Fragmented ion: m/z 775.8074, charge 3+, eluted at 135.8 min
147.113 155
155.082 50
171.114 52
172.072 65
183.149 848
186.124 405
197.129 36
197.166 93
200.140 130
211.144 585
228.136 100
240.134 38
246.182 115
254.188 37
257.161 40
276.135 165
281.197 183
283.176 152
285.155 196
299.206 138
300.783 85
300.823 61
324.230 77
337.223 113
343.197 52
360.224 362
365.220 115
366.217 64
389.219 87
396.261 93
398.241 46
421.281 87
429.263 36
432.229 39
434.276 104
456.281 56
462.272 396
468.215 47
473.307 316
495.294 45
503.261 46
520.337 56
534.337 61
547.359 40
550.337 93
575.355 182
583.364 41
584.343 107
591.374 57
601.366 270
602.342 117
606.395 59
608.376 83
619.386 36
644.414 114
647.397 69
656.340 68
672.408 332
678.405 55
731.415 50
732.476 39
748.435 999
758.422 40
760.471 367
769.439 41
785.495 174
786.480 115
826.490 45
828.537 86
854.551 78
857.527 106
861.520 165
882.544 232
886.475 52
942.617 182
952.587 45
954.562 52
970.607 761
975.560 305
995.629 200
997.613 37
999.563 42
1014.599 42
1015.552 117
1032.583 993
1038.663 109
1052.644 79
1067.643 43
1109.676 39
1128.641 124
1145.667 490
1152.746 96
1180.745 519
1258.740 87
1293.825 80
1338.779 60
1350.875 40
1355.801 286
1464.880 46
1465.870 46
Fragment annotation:
147.113 y1
155.082 internal PG
171.114 internal IG
172.072 internal GN
183.149 internal LP-CO
186.124 b2
200.140 internal NI-CO
211.144 internal LP
228.136 internal NI
246.182 y2
276.135 internal FQ
281.197 b3-H2O
285.155 internal IGN
299.206 b3
324.230 internal IPL
343.197 y3-NH3
360.224 y3
365.220 internal LPPG
389.219 internal IFQ
396.261 b4
398.241 internal IIGN
421.281 internal PIPL
429.263 b9²⁺
456.281 y4-NH3
462.272 internal PPGPI
473.307 y4
495.294 internal PIIGN
503.261 internal NIFQ
534.337 b11²⁺
550.337 b6
575.355 internal PGPIPL
584.343 y5-NH3
601.366 y5
608.376 internal PIIGNI
678.405 y12²⁺
731.415 y6-NH3
732.476 a8
748.435 y6
760.471 b8
857.527 b9
861.520 y7
942.617 a10
952.587 b10-H2O
970.607 b10
975.560 y8
1015.552 y9-NH3
1032.583 y9
1128.641 y10-NH3
1145.667 y10
1152.746 a12
1180.745 b12
1258.740 y11
1293.825 b13
1338.779 y12-NH3
1355.801 y12
1464.880 b15
Sequences that fit:
1. GKLPPGPIPLPIIGNIFQLNVK (99%)
Modifications: none | Mass error: +0.8 ppm | Bond coverage: 18 of 21 | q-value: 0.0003

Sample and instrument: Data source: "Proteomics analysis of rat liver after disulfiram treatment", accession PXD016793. In terms of species, the sample is from Rattus norvegicus. Recorded for this sample: strain: Sprague-Dawley; material: liver; treatment: none (standard diet alone); dose: 0 mg/kg body weight; medium: standard diet; time: 12 weeks. The peptides result from digestion with trypsin. Instrument = Q Exactive; fragmentation = HCD.